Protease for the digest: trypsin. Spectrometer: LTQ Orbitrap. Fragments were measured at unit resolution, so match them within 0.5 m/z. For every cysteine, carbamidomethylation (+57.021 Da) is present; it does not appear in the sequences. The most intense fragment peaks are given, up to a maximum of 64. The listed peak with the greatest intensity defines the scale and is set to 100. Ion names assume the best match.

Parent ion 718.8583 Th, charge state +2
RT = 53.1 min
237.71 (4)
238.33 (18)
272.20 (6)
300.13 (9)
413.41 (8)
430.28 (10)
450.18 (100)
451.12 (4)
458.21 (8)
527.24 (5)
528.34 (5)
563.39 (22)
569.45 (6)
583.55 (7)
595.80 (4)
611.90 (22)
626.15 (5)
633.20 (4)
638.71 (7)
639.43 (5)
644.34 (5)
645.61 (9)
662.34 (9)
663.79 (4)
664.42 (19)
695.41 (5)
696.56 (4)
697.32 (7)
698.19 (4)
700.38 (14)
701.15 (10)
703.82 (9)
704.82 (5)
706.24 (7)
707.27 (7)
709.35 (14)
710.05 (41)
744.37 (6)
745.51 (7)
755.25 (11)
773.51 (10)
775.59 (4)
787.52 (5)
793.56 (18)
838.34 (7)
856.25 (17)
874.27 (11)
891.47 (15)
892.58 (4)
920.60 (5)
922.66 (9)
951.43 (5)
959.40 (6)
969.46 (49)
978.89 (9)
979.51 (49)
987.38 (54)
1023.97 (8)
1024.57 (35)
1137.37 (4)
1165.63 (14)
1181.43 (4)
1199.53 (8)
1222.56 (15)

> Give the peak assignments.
[(450.18, "y4"), (987.38, "b9"), (979.51, "y9"), (969.46, "b9-H2O"), (710.05, "precursor-H2O 2+"), (611.90, "y11 2+"), (563.39, "y5"), (664.42, "y6"), (793.56, "y7"), (238.33, "y2"), (1222.56, "y11"), (1165.63, "y10"), (874.27, "b8"), (755.25, "b7-H2O"), (773.51, "b7"), (430.28, "a4"), (922.66, "y8"), (662.34, "y12 2+"), (1199.53, "b11"), (458.21, "b4"), (583.55, "y10 2+"), (272.20, "b3"), (644.34, "b6"), (775.59, "y7-H2O"), (451.12, "y4 isotope")]

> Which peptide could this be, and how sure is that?
ITGWGEETLPDGR(+6)
Est. probability: 0.99

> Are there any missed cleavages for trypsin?
Zero missed sites.

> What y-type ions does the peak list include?
y2, y4, y5, y6, y7, y8, y9, y10, y11 and y12.

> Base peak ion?
The peak at m/z 450.18 is assigned to y4, which represents the last 4 residues (PDGR), charge 1+.

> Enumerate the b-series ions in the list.
b3, b4, b6, b7, b8, b9 and b11.